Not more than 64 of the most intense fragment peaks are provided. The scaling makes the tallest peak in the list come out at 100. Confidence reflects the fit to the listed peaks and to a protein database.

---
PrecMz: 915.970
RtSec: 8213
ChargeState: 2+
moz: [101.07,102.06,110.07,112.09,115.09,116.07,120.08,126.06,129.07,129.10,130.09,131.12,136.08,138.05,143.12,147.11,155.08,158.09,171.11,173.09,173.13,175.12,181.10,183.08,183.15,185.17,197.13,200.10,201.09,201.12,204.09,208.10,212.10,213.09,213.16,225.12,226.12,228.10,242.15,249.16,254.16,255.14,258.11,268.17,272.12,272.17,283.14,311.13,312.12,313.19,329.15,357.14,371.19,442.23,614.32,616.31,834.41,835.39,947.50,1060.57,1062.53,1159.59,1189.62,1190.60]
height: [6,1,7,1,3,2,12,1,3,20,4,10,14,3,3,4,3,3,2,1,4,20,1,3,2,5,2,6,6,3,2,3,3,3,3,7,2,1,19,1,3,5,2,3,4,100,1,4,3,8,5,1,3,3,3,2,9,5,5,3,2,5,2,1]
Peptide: LQAEAQELLGYQVDPR isolated at M+1
Match probability: 65%
Next best: LQAEAQ(deam)ELLGYQVDPR 25%
Either deamidation, or the instrument picked a heavier isotope.
Fragment ions under the best match:
175.12 → y1
272.17 → y2
614.32 → y5
834.41 → y7
947.50 → y8
1189.62 → y10
242.15 → b2
313.19 → b3
442.23 → b4
158.09 → y1-NH3
254.16 → y2-H2O
255.14 → y2-NH3
225.12 → b2-NH3
143.12 → internal-LG-CO
171.11 → internal-LG
173.09 → internal-AE-CO
183.08 → internal-AE-H2O
200.10 → internal-QA
201.09 → internal-AE
213.09 → internal-DP
258.11 → internal-QE
272.12 → internal-AEA
311.13 → internal-QAE-H2O
329.15 → internal-QAE
371.19 → internal-QEL
101.07 → imm Q
102.06 → imm E
112.09 → imm R-NH3
136.08 → imm Y

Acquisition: Sample: Homo sapiens. The sample: material: primary fibroblasts; treatment: untreated control; extract: cytoplasmic fraction; method: LC-MS/MS data-dependent, Q Exactive, label-free. The proteins had been digested by trypsin. Fragmentation method: HCD.